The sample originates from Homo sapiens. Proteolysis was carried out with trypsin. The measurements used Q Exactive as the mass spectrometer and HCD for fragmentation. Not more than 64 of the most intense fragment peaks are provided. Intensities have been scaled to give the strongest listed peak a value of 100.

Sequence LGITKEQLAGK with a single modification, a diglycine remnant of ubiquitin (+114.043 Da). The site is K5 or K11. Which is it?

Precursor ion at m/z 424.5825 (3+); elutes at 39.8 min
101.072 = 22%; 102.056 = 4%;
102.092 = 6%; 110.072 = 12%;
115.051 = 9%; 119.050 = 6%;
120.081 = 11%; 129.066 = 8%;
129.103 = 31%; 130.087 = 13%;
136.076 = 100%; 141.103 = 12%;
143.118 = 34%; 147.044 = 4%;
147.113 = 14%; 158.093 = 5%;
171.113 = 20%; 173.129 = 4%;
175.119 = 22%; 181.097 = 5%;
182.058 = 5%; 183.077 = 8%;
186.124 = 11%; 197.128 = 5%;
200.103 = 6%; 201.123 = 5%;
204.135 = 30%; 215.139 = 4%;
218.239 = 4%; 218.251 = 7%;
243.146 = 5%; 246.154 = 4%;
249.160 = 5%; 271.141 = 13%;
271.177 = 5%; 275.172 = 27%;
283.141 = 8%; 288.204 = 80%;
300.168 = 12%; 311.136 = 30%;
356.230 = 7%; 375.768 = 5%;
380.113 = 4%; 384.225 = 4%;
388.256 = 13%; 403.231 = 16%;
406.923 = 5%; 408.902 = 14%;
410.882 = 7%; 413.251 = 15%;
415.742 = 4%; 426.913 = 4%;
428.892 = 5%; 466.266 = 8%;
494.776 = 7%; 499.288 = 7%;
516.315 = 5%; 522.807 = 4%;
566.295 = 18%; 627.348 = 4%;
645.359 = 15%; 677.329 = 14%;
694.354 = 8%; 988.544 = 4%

Site = K5; peptide = LGITK(gg)EQLAGK. Take y2+ at 204.135, y3+ at 275.172 and y6+ at 645.359: this evidence fits K5 and not K11.

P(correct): 99%
Assigned peaks: a2+ 143.118, y1-H2O+ 129.103, y2+ 204.135, y3+ 275.172, imm. Q 101.072, b2+ 171.113, y6+ 645.359, y1+ 147.113, y4+ 388.256, y1-NH3+ 130.087, y2-H2O+ 186.124, b8++ 499.288, y8++ 494.776, y5+ 516.315, y8+ 988.544, y6-H2O+ 627.348, imm. E 102.056